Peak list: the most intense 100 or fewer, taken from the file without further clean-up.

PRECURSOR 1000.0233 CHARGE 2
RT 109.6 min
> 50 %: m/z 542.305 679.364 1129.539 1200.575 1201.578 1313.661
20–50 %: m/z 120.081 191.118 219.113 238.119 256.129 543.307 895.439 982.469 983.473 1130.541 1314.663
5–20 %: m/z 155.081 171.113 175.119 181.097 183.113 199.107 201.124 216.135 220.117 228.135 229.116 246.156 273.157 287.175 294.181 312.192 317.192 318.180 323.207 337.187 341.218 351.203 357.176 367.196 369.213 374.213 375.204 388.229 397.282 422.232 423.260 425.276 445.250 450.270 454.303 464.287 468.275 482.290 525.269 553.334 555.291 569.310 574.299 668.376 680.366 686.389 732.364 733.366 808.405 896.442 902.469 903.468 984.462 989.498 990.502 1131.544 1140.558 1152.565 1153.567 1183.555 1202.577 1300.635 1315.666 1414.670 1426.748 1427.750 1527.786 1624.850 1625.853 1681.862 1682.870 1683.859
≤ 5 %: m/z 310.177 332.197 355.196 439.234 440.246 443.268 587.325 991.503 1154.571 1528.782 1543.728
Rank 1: AFVGPTLIAFSSEHPGAAAR (99%)
Formula: C91H139N25O26
Intensity explained: 77%
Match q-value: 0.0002
Species: Proteus mirabilis
Measured neutral mass: 1998.032 Da
Ions assigned:
120.081,immonium F
155.081,internal GP
171.113,internal PT-CO
175.119,y1
181.097,internal PT-H2O
191.118,a2
199.107,internal PT
219.113,b2
220.117,b2 13C
238.119,internal GPT-H2O
246.156,y2
256.129,internal GPT
294.181,internal PTL-H2O
312.192,internal PTL
317.192,y3
318.180,b3
332.197,internal IAF
355.196,internal VGPT
369.213,internal GPTL
375.204,b4
388.229,y4
425.276,internal PTLI
445.250,y5
542.305,y6
543.307,y6 13C
555.291,b6-H2O
668.376,b7-H2O
679.364,y7
680.366,y7 13C
686.389,b7
808.405,y8
895.439,y9
896.442,y9 13C
982.469,y10
983.473,y10 13C
1129.539,y11
1130.541,y11 13C
1131.544,y11 13C2
1183.555,y12-NH3
1200.575,y12
1201.578,y12 13C
1202.577,y12 13C2
1313.661,y13
1314.663,y13 13C
1315.666,y13 13C2
1426.748,y14
1427.750,y14 13C
1527.786,y15
1528.782,y15 13C
1624.850,y16
1625.853,y16 13C
1681.862,y17
1682.870,y17 13C
1683.859,y17 13C2

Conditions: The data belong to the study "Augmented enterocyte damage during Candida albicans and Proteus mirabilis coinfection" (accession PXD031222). Species listed for the study: Candida albicans and Proteus mirabilis HI4320. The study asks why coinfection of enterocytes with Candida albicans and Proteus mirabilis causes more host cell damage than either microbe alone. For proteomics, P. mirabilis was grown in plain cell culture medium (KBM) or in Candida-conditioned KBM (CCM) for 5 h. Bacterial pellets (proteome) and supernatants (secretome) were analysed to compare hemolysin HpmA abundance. Experimental condition: strain: HI4320; medium: KBM cell culture medium; treatment: none (unconditioned medium); time: 5 h. The proteins had been digested by trypsin. For these measurements the instrument was Q Exactive HF.